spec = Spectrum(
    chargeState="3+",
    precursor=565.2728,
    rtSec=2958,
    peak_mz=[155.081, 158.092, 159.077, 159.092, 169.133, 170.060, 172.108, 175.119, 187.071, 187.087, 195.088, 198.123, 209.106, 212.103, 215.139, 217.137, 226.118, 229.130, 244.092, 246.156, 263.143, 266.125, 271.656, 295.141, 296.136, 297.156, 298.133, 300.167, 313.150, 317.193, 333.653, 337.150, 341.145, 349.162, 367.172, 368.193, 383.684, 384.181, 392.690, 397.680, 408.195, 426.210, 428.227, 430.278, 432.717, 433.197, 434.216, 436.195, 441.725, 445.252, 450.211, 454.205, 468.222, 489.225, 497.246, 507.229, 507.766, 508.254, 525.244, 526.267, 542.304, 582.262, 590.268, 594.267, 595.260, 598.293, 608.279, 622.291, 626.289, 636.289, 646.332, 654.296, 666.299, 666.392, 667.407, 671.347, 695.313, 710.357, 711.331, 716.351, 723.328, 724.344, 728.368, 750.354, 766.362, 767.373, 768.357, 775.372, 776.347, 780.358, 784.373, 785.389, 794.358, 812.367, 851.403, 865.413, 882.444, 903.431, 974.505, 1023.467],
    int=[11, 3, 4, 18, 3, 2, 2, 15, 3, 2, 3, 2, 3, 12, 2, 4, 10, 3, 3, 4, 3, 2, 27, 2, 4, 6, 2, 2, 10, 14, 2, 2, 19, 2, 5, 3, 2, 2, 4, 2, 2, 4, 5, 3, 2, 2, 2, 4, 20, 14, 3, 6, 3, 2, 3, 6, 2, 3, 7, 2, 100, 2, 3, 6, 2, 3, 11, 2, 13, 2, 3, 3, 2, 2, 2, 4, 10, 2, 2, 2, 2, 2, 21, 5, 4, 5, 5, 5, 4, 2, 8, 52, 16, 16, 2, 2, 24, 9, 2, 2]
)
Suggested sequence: GTTGHATWPGGEPQAAR
Match confidence: 0.99
Calculated mass: 1692.7968 Da; Precursor error: -0.2 ppm; Cleavages seen: 13 of 16; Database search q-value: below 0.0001; Residues whose order the peaks leave open: G1-T2, T3-H5
Annotation: 542.30 -> y5 | 785.39 -> y8 | 271.66 -> y5^2 | 882.44 -> y9 | 728.37 -> y7 | 441.73 -> y9^2 | 341.15 -> internal PGGE | 159.09 -> W immonium | 794.36 -> b8-H2O | 812.37 -> b8 | 175.12 -> y1 | 445.25 -> y4 | 317.19 -> y3 | 626.29 -> b7 | 212.10 -> internal PGG | 155.08 -> internal PG | 608.28 -> b7-H2O | 226.12 -> internal PQ | 784.37 -> a8 | 525.24 -> b6 | 454.21 -> b5 | 297.16 -> internal PQA | 507.23 -> b6-H2O | 428.23 -> y4-NH3 | 367.17 -> internal TGHA | 767.37 -> y8-H2O | 426.21 -> a5 | 671.35 -> y6 | 296.14 -> internal TGH | 159.08 -> b2 | 246.16 -> y2 | 436.20 -> b5-H2O | 263.14 -> y5-NH3^2 | 497.25 -> a6 | 244.09 -> internal GGE | 598.29 -> a7 | 187.07 -> internal GE | 195.09 -> internal GH | 158.09 -> y1-NH3 | 368.19 -> internal PQAA | 229.13 -> y2-NH3 | 1023.47 -> b11 | 198.12 -> internal PQ-CO | 865.41 -> y9-NH3 | 266.13 -> internal GHA | 432.72 -> y9-H2O^2 | 300.17 -> y3-NH3 | 397.68 -> b8-H2O^2 | 710.36 -> y7-H2O

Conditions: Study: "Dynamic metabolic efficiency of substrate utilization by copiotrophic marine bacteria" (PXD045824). Species listed for the study: Alteromonas macleodii and Ruegeria pomeroyi DSS-3. Peptides were generated by digestion with trypsin. The instrument in this experiment was Orbitrap Fusion.